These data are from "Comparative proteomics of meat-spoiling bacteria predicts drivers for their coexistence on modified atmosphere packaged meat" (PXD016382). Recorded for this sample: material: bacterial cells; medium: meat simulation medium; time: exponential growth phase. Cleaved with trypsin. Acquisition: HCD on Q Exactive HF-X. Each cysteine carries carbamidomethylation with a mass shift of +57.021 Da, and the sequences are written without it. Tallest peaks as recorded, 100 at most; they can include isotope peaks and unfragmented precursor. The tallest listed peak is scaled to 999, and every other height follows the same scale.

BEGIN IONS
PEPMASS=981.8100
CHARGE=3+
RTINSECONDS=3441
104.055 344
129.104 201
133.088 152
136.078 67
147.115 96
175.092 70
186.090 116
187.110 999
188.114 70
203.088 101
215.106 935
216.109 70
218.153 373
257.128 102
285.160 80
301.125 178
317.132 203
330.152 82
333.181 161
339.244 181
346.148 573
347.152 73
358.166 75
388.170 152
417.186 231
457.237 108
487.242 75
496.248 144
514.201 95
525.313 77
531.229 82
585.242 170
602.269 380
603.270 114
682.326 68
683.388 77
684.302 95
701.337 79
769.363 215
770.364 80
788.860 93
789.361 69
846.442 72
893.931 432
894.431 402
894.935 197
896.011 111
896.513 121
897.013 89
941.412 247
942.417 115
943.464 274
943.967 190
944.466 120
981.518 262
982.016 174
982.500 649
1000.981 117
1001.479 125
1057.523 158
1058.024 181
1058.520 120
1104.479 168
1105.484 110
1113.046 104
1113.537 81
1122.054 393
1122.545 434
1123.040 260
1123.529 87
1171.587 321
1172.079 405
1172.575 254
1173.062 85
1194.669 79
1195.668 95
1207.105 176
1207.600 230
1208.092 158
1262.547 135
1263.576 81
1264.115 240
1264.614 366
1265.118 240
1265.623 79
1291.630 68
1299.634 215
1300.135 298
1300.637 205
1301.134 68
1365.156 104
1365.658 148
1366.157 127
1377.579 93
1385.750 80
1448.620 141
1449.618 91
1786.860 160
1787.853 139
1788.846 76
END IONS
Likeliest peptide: DVMANAVELDVPLKADSAYGDSWYDAK - 99%
Mods: none; Calculated monoisotopic mass: 2942.3644 Da; Precursor mass error: +14.9 ppm; Share of listed intensity explained: 80%; Bond coverage: 21 of 26; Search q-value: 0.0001; Protein: DNA polymerase I (polA, A0A1D2LXK9); Location: 853-879; Precursor neutral mass: 2942.408 Da; Order not fixed by the main ion series: D1-V2, D10-V11, P12-L13, S17-A18, G20-D21
Explained peaks: y1 +K 147.115, y2 +A 218.153, y3 +D 333.181, y4 +Y 496.248, y5 +W 682.326, y6 +S 769.363, y8 +GD 941.412, y9 +Y 1104.479, y11 +SA 1262.547, y12 +D 1377.579, y13 +A 1448.620, y14^2 +K 788.860, y16 +PL 1786.860, y16^2 893.931, y18^2 +DV 1000.981, y19^2 +L 1057.523, y20^2 +E 1122.054, y21^2 +V 1171.587, y22^2 +A 1207.105, y23^2 +N 1264.115, y24^2 +A 1299.634, y25^2 +M 1365.156, b2 +DV 215.106, b3 +M 346.148, b4 +A 417.186, b5 +N 531.229, b6 +A 602.269, b7 +V 701.337, b9 +EL 943.464, y1-H2O 129.104, y20-H2O^2 1113.046, b5-NH3 514.201, b6-NH3 585.242, a2 187.110, MA-CO internal 175.092, AN internal 186.090, MA internal 203.088, ANA internal 257.128, NAV internal 285.160, MAN internal 317.132, PLK internal 339.244, ELD internal 358.166, MANA internal 388.170, VELD internal 457.237, PLKAD internal 525.313, imm(M) 104.055, imm(Y) 136.078, a2 isotope 188.114, b2 isotope 216.109, b3 isotope 347.152, b6 isotope 603.270, y6 isotope 770.364, y14^2 isotope 789.361, y16^2 isotope 894.431, y16^2 2nd isotope 894.935, y8 isotope 942.417, b9 isotope 944.466, y18^2 isotope 1001.479, y19^2 isotope 1058.024, y19^2 2nd isotope 1058.520, y9 isotope 1105.484, y21^2 isotope 1172.079, y21^2 2nd isotope 1172.575, y22^2 isotope 1207.600, y22^2 2nd isotope 1208.092, y23^2 isotope 1264.614, y23^2 2nd isotope 1265.118, y23^2 3rd isotope 1265.623, y24^2 isotope 1300.135, y24^2 2nd isotope 1300.637, y24^2 3rd isotope 1301.134, y25^2 isotope 1365.658, y25^2 2nd isotope 1366.157, y13 isotope 1449.618, y16 isotope 1787.853, y16 2nd isotope 1788.846